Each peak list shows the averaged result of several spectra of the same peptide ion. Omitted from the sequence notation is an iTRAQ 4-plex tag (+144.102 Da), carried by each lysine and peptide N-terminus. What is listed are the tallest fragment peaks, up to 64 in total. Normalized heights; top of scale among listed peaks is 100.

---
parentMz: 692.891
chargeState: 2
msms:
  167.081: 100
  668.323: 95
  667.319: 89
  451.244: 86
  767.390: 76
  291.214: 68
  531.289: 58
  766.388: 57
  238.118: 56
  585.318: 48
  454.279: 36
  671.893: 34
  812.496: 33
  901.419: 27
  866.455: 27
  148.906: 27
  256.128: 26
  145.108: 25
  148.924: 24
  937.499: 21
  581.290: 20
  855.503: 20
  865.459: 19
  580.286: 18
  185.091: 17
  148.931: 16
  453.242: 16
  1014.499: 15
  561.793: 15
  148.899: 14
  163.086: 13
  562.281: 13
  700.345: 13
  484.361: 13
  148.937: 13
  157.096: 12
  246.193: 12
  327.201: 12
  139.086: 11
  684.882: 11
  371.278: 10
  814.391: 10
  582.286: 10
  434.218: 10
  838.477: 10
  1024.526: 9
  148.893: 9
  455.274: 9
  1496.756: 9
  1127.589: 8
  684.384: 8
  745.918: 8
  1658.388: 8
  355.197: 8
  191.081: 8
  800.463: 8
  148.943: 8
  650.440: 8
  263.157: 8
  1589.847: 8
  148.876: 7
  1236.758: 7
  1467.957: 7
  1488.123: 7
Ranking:
#1 ILLSNDMYK, probability 99%
Mods: only the fixed ones
Chemical formula: C57[13C]6H105N13[15N]2O17S
Residues the ladder does not order: none
Peak assignments:
* 145.108 = tag ion
* 291.214 = y1
* 371.278 = b2
* 454.279 = y2
* 455.274 = y2 isotope
* 484.361 = b3
* 585.318 = y3
* 700.345 = y4
* 800.463 = b6
* 814.391 = y5
* 901.419 = y6
* 1014.499 = y7
* 1127.589 = y8

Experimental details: Origin (species): Plasmodium falciparum. Fragmentation was done with HCD.